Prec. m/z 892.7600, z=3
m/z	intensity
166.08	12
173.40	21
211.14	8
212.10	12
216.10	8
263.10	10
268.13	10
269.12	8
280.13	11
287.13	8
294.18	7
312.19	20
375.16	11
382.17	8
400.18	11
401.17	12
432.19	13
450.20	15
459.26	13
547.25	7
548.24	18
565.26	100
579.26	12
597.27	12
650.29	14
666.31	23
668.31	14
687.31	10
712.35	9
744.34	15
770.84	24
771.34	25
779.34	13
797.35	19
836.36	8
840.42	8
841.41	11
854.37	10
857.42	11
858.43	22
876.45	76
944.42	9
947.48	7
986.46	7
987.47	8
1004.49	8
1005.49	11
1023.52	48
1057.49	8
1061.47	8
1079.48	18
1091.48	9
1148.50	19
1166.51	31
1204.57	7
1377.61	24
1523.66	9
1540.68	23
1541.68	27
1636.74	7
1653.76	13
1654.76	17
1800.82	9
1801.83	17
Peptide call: GGTAYFAEGPGASPNYIFPLTPSTNF
Probability: 99%
Mods: none
Formula: C125H174N28O38
Theoretical neutral mass: 2675.2544 Da
Explained intensity: 79%
From protein: Periplasmic oligopeptide-binding protein (oppA, A0A0D8FXN5)
Species: Ferrimicrobium acidiphilum
Observed mass: 2675.258 Da
Peptide ends: one end was not made by the enzyme
Fragment ions: {"y1": 166.08, "y2": 280.13, "y5": 565.26, "y6": 666.31, "y8": 876.45, "y9": 1023.52, "b3": 216.10, "b4": 287.13, "b5": 450.20, "b6": 597.27, "b7": 668.31, "b8": 797.35, "b9": 854.37, "b12": 1079.48, "b13": 1166.51, "b15": 1377.61, "b16": 1540.68, "b17": 1653.76, "b18": 1800.82, "y2-NH3": 263.10, "y5-H2O": 547.25, "y5-NH3": 548.24, "y8-H2O": 858.43, "y9-H2O": 1005.49, "b4-H2O": 269.12, "b5-H2O": 432.19, "b6-H2O": 579.26, "b7-H2O": 650.29, "b8-H2O": 779.34, "b9-H2O": 836.36, "b12-H2O": 1061.47, "b13-H2O": 1148.50, "b16-NH3": 1523.66, "b17-NH3": 1636.74, "internal PL": 211.14, "internal PN": 212.10, "internal PLT-H2O": 294.18, "internal PLT": 312.19, "internal PNY": 375.16, "internal AYF": 382.17, "internal PSTN": 400.18, "internal FPLT": 459.26, "b16 iso1": 1541.68, "b17 iso1": 1654.76, "b18 iso1": 1801.83}

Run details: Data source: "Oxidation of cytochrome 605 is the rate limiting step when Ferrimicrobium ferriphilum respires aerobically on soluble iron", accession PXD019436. Sample origin: Ferrimicrobium acidiphilum DSM 19497. Experimental condition: run type: fraction series; strain: DSM 19497; material: cells; fraction: basic reverse phase fraction 02. The digest was prepared with trypsin. Which instrument and fragmentation? Orbitrap Fusion and HCD.